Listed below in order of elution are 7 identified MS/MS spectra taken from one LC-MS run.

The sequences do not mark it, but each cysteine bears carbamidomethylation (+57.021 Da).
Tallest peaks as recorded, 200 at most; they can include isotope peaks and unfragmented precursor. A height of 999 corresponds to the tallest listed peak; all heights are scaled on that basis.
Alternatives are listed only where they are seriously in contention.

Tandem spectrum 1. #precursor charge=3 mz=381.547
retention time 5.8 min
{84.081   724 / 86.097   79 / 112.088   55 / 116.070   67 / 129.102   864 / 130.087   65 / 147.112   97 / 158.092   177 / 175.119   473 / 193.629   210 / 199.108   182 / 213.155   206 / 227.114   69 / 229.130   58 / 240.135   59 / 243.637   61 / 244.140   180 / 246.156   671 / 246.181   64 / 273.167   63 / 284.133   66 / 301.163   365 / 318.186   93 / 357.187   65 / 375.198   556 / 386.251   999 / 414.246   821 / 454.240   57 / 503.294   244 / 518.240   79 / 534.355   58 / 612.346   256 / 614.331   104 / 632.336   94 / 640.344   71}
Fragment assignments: 84.08 immonium K-NH3; 86.10 immonium L/I; 112.09 immonium R-NH3; 158.09 y1-NH3; 175.12 y1; 227.11 b2-NH3; 229.13 y2-NH3; 243.64 y4-NH3++; 244.14 b2; 246.16 y2; 273.17 a3; 284.13 b3-NH3; 301.16 b3; 357.19 y3-H2O; 375.20 y3; 386.25 a4; 414.25 b4; 503.29 y4; 612.35 a6; 614.33 y5-H2O; 632.34 y5; 640.34 b6
Sequence: SRGIPEKEAR (confidence 99%)
Monoisotopic mass: 1141.6204 Da
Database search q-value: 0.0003

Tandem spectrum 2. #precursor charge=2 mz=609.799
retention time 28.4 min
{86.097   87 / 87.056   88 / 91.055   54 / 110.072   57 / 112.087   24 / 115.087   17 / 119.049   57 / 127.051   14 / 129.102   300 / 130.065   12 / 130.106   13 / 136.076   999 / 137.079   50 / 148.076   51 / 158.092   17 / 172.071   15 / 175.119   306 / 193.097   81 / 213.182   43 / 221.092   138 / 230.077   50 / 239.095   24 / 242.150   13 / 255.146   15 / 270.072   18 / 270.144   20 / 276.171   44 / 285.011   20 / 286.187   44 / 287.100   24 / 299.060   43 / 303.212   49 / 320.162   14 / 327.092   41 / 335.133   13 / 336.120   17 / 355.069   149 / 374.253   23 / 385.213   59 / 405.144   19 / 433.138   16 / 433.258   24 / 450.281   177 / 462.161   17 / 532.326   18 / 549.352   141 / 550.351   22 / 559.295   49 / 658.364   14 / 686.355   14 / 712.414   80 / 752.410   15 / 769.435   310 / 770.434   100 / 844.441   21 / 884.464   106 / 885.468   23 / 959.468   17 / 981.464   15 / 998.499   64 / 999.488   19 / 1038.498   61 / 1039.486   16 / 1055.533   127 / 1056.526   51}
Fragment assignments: 87.06 immonium N; 112.09 immonium R-NH3; 136.08 immonium Y; 137.08 immonium Y isotope; 158.09 y1-NH3; 172.07 internal GN; 175.12 y1; 193.10 a2; 221.09 b2; 230.08 internal ND; 276.17 internal FK; 286.19 y2-NH3; 287.10 internal GND; 303.21 y2; 320.16 internal GYV; 335.13 b3; 336.12 internal DGY; 433.14 b4-NH3; 433.26 y3-NH3; 450.28 y3; 532.33 y4-NH3; 549.35 y4; 550.35 y4 isotope; 712.41 y5; 752.41 y6-NH3; 769.44 y6; 770.43 y6 isotope; 884.46 y7; 885.47 y7 isotope; 998.50 y8; 1038.50 y9-NH3; 1055.53 y9
Sequence: YGNDGYVFKR (confidence 99%)
Monoisotopic mass: 1217.5829 Da
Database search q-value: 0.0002

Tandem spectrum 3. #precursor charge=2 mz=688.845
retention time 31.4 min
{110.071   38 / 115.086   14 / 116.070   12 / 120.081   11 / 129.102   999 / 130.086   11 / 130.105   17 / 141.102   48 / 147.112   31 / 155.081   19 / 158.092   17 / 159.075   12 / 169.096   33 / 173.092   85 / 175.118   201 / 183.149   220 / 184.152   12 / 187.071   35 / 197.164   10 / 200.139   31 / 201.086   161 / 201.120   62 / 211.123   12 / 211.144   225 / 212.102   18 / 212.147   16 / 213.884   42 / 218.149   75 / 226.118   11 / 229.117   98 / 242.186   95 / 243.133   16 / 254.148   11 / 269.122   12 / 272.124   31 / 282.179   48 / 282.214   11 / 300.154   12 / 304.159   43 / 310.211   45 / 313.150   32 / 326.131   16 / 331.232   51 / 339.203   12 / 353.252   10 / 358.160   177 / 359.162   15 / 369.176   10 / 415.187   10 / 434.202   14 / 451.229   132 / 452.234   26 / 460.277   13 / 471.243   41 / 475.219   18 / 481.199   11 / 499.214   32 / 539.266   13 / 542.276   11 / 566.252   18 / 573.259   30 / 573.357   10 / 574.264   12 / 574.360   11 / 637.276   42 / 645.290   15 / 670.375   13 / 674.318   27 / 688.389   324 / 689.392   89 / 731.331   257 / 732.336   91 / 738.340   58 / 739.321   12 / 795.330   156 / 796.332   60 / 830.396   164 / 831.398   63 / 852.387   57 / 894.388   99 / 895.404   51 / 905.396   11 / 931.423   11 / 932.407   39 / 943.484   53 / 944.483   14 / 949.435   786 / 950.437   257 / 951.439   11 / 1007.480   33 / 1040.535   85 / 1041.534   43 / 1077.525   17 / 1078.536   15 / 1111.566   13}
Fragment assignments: 120.08 immonium F; 158.09 y1-NH3; 159.08 a2; 175.12 y1; 187.07 b2; 300.15 b3; 304.16 y2; 313.15 internal PNT; 434.20 y3-NH3; 451.23 y3; 452.23 y3 isotope; 475.22 y8++; 499.21 internal PNTAD; 539.27 y9++; 566.25 y4; 738.34 y6; 852.39 y7; 931.42 y8-H2O; 932.41 y8-NH3; 949.44 y8; 950.44 y8 isotope; 951.44 y8 2nd isotope; 1077.53 y9; 1078.54 y9 isotope
Sequence: ADLKPNTADFER (confidence 99%)
Monoisotopic mass: 1375.6732 Da
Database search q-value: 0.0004
Apparently also in the isolation window: AEAPLVGTGM[+15.9949]EER, charge 2, m/z 688.33; its peaks: 201.09 b2; 272.12 b3; 369.18 b4; 795.33 y7; 894.39 y8; 1007.48 y9

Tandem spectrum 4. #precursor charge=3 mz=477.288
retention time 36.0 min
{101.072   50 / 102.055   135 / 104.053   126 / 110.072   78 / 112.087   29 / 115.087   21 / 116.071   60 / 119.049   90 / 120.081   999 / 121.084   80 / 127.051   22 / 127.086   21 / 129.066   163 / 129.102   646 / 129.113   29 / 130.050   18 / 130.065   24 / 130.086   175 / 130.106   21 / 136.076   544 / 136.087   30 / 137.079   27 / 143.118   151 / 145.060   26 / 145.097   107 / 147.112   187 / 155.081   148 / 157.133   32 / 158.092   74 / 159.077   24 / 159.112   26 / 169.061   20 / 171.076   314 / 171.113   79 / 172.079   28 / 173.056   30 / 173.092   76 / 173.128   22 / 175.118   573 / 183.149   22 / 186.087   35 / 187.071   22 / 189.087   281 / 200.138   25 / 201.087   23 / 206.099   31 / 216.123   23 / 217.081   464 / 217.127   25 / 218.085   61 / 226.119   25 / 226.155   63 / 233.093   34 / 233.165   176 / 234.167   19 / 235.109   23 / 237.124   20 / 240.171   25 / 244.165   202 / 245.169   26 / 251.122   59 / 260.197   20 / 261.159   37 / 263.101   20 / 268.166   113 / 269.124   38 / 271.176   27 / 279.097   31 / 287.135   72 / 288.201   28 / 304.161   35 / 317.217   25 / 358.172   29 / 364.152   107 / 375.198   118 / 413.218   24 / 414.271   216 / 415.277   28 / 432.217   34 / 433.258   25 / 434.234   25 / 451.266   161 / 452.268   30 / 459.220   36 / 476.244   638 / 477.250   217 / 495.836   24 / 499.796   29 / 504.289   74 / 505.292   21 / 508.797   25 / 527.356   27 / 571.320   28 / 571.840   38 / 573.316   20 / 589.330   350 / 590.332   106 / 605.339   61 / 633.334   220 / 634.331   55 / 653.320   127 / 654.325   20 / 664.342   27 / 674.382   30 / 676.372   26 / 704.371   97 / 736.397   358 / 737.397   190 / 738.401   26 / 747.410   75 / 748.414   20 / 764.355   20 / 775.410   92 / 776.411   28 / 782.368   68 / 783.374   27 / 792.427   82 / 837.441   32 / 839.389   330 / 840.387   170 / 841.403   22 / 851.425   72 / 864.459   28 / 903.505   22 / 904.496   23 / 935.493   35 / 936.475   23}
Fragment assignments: 102.06 immonium E; 112.09 immonium R-NH3; 127.09 b2-NH3++; 129.10 y1-H2O; 129.11 a1; 130.09 y1-NH3; 136.08 immonium Y; 137.08 immonium Y isotope; 147.11 y1; 159.11 y3++; 260.20 y2; 317.22 y3; 414.27 y4; 415.28 y4 isotope; 433.26 b3; 499.80 b9-H2O++; 504.29 b4; 505.29 b4 isotope; 508.80 b9++; 527.36 y5; 605.34 a5; 633.33 b5; 676.37 a6; 704.37 b6; 747.41 a7; 748.41 a7 isotope; 775.41 b7; 776.41 b7 isotope; 903.51 b8
Sequence: RLYAEAAKLPGIK (confidence 99%)
Monoisotopic mass: 1428.8453 Da
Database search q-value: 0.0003

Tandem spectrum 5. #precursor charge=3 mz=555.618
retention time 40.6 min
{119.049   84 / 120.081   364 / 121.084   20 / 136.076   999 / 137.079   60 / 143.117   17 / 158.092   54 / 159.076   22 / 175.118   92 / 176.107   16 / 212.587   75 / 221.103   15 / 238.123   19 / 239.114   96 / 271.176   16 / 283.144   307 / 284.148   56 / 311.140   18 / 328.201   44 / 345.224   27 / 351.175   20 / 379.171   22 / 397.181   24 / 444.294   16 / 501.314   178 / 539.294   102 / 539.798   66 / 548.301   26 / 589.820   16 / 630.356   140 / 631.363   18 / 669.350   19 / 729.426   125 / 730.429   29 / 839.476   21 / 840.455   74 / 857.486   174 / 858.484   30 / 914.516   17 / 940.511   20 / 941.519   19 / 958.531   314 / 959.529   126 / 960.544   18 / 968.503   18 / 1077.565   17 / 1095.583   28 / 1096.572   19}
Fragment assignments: 120.08 immonium F; 121.08 immonium F isotope; 136.08 immonium Y; 137.08 immonium Y isotope; 158.09 y1-NH3; 159.08 internal TG; 175.12 y1; 221.10 internal TH-H2O; 239.11 internal TH; 271.18 y2-NH3; 283.14 a2; 284.15 a2 isotope; 311.14 b2; 328.20 y3-NH3; 345.22 y3; 397.18 internal TGTH; 444.29 y4; 501.31 y5; 539.29 y10-H2O++; 539.80 y10-H2O++ isotope; 548.30 y10++; 589.82 y11-H2O++; 630.36 y6; 631.36 y6 isotope; 669.35 y13-NH3++; 729.43 y7; 730.43 y7 isotope; 839.48 y8-H2O; 840.46 y8-NH3; 857.49 y8; 858.48 y8 isotope; 940.51 y9-H2O; 941.52 y9-H2O isotope; 958.53 y9; 959.53 y9 isotope; 1077.57 y10-H2O; 1095.58 y10
Sequence: YFTGTHTQVEGVGLR (confidence 99%)
Monoisotopic mass: 1663.8318 Da
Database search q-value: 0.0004

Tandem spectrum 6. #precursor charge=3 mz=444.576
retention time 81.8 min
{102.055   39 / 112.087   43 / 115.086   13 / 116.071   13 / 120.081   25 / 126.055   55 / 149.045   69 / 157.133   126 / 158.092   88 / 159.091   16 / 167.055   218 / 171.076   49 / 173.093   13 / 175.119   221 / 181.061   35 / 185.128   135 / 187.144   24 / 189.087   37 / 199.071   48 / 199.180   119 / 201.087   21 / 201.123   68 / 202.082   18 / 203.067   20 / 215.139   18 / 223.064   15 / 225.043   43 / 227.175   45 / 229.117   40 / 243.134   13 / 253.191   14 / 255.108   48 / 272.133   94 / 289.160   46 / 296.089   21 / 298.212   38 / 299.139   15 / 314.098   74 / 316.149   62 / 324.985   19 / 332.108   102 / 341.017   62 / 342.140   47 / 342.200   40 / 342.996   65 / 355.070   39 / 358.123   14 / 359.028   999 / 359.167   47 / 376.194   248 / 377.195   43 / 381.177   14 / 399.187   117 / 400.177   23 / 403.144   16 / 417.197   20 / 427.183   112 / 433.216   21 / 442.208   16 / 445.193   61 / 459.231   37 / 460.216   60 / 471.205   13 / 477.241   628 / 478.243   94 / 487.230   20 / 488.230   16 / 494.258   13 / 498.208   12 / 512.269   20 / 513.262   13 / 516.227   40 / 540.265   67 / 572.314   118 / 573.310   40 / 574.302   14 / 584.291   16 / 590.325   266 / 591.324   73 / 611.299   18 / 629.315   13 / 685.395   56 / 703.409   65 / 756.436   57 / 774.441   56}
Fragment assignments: 102.06 a1; 112.09 immonium R-NH3; 157.13 internal LA-CO; 158.09 y1-NH3; 175.12 y1; 185.13 internal LA; 187.14 internal LT-CO; 189.09 a2; 199.07 b2-H2O; 199.18 internal LL-CO; 201.12 internal DL-CO; 202.08 internal NS; 203.07 internal SD; 215.14 internal LT; 227.18 internal LL; 229.12 internal DL; 298.21 internal LLA; 314.10 b3-H2O; 316.15 internal SDL; 332.11 b3; 342.20 internal DLL; 359.17 y3-NH3; 376.19 y3; 377.20 y3 isotope; 427.18 b4-H2O; 459.23 y4-H2O; 460.22 y4-NH3; 477.24 y4; 478.24 y4 isotope; 540.27 b5-H2O; 572.31 y5-H2O; 590.33 y5; 591.32 y5 isotope; 611.30 b6-H2O; 629.32 b6; 685.40 y6-H2O; 703.41 y6; 756.44 y7-H2O; 774.44 y7
Sequence: ESDLLALLTNSR (confidence 98%)
Monoisotopic mass: 1330.7092 Da
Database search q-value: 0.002

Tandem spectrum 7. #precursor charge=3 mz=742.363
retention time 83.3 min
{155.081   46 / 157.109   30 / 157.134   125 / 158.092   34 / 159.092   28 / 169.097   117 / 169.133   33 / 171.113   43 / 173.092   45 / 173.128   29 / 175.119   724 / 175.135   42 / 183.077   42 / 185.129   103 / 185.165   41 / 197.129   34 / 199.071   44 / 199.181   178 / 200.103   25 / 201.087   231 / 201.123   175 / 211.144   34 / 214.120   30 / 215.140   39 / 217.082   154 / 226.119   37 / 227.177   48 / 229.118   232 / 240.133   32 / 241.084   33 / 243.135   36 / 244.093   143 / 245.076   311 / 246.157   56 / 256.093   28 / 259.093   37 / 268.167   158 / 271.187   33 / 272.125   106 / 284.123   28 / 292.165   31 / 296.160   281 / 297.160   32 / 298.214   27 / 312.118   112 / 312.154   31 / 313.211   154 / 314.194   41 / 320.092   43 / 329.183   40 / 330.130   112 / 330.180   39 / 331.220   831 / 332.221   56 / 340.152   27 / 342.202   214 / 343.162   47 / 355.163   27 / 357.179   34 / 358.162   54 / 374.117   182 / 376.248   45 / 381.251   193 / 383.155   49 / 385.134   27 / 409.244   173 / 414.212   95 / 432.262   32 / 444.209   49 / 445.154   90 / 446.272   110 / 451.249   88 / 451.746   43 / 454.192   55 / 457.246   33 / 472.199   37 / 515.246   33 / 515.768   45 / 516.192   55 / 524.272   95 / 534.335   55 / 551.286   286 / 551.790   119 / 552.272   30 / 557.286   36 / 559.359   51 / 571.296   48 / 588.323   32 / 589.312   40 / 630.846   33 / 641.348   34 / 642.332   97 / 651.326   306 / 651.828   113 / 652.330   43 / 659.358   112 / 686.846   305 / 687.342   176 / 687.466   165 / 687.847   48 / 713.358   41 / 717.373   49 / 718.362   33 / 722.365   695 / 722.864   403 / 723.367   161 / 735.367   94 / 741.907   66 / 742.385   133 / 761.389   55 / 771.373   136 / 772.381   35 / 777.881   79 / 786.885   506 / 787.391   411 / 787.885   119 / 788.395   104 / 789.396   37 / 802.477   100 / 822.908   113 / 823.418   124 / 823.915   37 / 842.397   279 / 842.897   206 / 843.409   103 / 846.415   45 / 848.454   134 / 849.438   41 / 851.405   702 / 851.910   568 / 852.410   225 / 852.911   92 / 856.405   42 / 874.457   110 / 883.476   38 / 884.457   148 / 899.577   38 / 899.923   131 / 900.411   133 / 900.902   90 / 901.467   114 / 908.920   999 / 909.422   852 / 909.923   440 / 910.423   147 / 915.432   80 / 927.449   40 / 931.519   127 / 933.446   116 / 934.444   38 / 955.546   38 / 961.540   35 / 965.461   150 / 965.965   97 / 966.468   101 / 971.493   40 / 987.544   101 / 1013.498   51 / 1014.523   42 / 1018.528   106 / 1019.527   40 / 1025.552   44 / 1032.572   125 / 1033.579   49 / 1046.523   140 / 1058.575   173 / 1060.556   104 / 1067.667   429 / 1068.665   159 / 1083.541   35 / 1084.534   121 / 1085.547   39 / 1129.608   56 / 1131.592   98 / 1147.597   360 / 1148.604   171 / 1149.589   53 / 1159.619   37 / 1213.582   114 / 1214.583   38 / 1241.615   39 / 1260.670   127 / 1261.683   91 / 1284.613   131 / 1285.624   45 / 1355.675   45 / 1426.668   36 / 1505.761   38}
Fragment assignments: 155.08 a2; 157.11 y1-H2O; 157.13 internal AL-CO; 158.09 y1-NH3; 173.09 internal EA-CO; 175.12 y1; 183.08 b2; 185.13 internal AL; 199.18 internal LL-CO; 201.09 internal EA; 201.12 internal LD-CO; 214.12 internal AAA; 215.14 internal EL-CO; 217.08 internal DE-CO; 227.18 internal LL; 229.12 internal LD; 241.08 internal EE-H2O; 243.14 internal EL; 245.08 internal DE; 259.09 internal EE; 268.17 a3; 272.13 internal EAA; 296.16 b3; 297.16 b3 isotope; 298.21 internal ALL; 312.12 internal EEA-H2O; 313.21 y2-H2O; 314.19 y2-NH3; 330.13 internal EEA; 330.18 y6++; 331.22 y2; 332.22 y2 isotope; 340.15 internal LDE-H2O; 342.20 internal LLD; 343.16 internal EAAA; 358.16 internal LDE; 374.12 internal DEE; 381.25 a4; 409.24 b4; 414.21 internal AADR; 445.15 internal DEEA; 451.25 y8++; 515.77 y9++; 524.27 b5; 551.29 y10++; 551.79 y10++ isotope; 571.30 y5-NH3; 588.32 y5; 641.35 y6-H2O; 642.33 y6-NH3; 651.33 y12++; 651.83 y12++ isotope; 652.33 y12++ 2nd isotope; 659.36 y6; 686.85 y13++; 687.34 y13++ isotope; 687.85 y13++ 2nd isotope; 713.36 y14-H2O++; 722.37 y14++; 722.86 y14++ isotope; 723.37 y14++ 2nd isotope; 771.37 y7-NH3; 772.38 y7-NH3 isotope; 777.88 y15-H2O++; 786.89 y15++; 787.39 y15++ isotope; 787.89 y15++ 2nd isotope; 842.40 y16-H2O++; 842.90 y16-H2O++ isotope; 851.41 y16++; 851.91 y16++ isotope; 852.41 y16++ 2nd isotope; 852.91 y16++ 3rd isotope; 883.48 y8-H2O; 884.46 y8-NH3; 900.41 y17-NH3++; 908.92 y17++; 909.42 y17++ isotope; 909.92 y17++ 2nd isotope; 910.42 y17++ 3rd isotope; 965.46 y18++; 965.97 y18++ isotope; 966.47 y18++ 2nd isotope; 1013.50 y9-NH3; 1084.53 y10-NH3; 1085.55 y10-NH3 isotope; 1213.58 y11-NH3; 1214.58 y11-NH3 isotope; 1284.61 y12-NH3; 1285.62 y12-NH3 isotope
Sequence: [-17.0265]-QALLDEEAAAEAELEAAADRR (confidence 99%)
Monoisotopic mass: 2224.0608 Da
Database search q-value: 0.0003
Apparently also in the isolation window: RFGLDGAESIIPALEQIIKR, charge 3, m/z 742.76; its peaks: 589.31 b5; 717.37 b7; 846.42 b8; 933.45 b9; 1046.52 b10

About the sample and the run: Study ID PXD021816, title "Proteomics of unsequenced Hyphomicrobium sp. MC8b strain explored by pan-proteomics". The origin of the sample is Hyphomicrobium sp. MC8b. Recorded for this sample: strain: MC8b; material: cells; medium: mineral minimal medium; time: exponential phase; genome: PRJEB40967. Enzyme used for proteolysis: trypsin. MS/MS acquired on Q Exactive HF.